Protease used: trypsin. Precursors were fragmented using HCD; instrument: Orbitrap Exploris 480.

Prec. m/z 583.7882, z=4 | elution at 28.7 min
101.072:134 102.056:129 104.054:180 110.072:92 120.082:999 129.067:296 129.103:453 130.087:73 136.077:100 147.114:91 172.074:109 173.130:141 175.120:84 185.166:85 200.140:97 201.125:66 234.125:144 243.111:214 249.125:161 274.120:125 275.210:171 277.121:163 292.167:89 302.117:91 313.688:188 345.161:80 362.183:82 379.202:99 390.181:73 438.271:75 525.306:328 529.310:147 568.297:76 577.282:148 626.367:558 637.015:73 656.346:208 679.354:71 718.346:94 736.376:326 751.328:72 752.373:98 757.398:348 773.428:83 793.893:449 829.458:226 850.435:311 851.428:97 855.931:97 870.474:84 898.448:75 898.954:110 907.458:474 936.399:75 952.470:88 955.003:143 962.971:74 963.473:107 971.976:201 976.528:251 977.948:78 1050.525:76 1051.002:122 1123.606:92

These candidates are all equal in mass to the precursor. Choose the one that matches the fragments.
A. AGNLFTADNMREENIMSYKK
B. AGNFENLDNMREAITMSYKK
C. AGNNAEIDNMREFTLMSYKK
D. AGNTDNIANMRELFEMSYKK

Candidate B: AGNFENLDNMREAITMSYKK. Matching b and y ions: 7 for A, 17 for B, 8 for C and 7 for D.

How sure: secure
Labelled peaks:
- y1, 147.114
- y2, 275.210
- y3, 438.271
- y4, 525.306
- y5, 656.346
- y6, 757.398
- y6²⁺, 379.202
- y7, 870.474
- y11²⁺, 679.354
- y12²⁺, 736.376
- y13²⁺, 793.893
- y14²⁺, 850.435
- y15²⁺, 907.458
- y16²⁺, 971.976
- b2, 129.067
- b3, 243.111
- b4, 390.181
- y1-H2O, 129.103
- y1-NH3, 130.087
- y15-H2O²⁺, 898.448
- y15-NH3²⁺, 898.954
- y16-H2O²⁺, 962.971
- y16-NH3²⁺, 963.473
- a2, 101.072
- a4, 362.183
- internal GN, 172.074
- internal FE-CO, 249.125
- internal FE, 277.121
- internal YK, 292.167
- imm E, 102.056
- imm M, 104.054
- imm F, 120.082
- imm Y, 136.077
Apparently also in the isolation window: RPFVSLEFFPPKER/3 at m/z 583.66, with y1 175.120, y4 529.310, y5 626.367, b7 829.458, b8 976.528, b9 1123.606